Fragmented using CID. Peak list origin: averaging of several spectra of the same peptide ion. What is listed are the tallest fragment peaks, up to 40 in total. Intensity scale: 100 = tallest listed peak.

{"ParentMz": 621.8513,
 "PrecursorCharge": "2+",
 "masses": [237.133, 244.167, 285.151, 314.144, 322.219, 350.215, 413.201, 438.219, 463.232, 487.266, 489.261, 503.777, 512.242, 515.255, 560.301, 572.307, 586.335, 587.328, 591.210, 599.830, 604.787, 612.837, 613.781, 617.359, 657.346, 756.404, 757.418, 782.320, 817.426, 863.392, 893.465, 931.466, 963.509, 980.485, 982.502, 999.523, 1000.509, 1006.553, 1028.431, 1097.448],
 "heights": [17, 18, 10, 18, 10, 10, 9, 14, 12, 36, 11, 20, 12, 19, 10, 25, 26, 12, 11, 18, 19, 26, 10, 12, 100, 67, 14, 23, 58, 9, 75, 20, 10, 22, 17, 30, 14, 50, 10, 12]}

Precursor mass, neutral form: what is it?
From (m/z − 1.00728) × 2 we get 1241.688 Da.

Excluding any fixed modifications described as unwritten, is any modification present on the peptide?
Modifications to report: none.

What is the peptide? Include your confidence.
1) VHLHVPAGSTPK, probability 0.99

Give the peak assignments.
237.133 b2, 244.167 y2, 322.219 a3, 350.215 b3, 438.219 y9-H2O(2+), 487.266 b4, 489.261 y5, 503.777 y10(2+), 560.301 y6, 572.307 y11(2+), 586.335 b5, 587.328 b5 iso1, 612.837 precursor-H2O(2+), 657.346 y7, 756.404 y8, 757.418 y8 iso1, 893.465 y9, 999.523 b10, 1006.553 y10

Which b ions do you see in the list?
b2, b3, b4, b5 and b10.

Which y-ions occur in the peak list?
y2, y5, y6, y7, y8, y9, y10 and y11.

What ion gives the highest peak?
m/z 657.346 is identified as y7, representing the last 7 residues (PAGSTPK), charge 1+.

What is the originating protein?
Lon protease homolog, mitochondrial (LON2, P93648), residues 848 to 859.